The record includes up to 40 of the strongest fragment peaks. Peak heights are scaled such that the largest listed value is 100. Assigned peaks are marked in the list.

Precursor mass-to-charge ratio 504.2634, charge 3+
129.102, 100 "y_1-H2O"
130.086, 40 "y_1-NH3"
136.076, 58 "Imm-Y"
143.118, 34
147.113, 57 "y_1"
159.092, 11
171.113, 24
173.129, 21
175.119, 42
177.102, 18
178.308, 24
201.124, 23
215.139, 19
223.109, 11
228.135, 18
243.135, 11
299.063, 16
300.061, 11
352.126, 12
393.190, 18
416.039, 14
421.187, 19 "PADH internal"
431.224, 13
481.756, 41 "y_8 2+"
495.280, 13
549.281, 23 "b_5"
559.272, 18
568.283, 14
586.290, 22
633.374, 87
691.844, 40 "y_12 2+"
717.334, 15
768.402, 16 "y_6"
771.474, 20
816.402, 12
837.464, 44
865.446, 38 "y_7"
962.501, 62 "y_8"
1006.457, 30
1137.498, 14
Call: KPADHPPYAE[Methyl]MIK
Certainty: unlikely
Neutral mass: 1509.768 Da

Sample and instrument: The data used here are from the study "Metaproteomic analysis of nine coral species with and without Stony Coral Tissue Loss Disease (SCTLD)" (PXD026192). The sample: organism: Pseudodiploria clivosa; material: coral nubbin (tissue with skeleton). The digest was prepared with trypsin. The measurements were made on Orbitrap Fusion Lumos.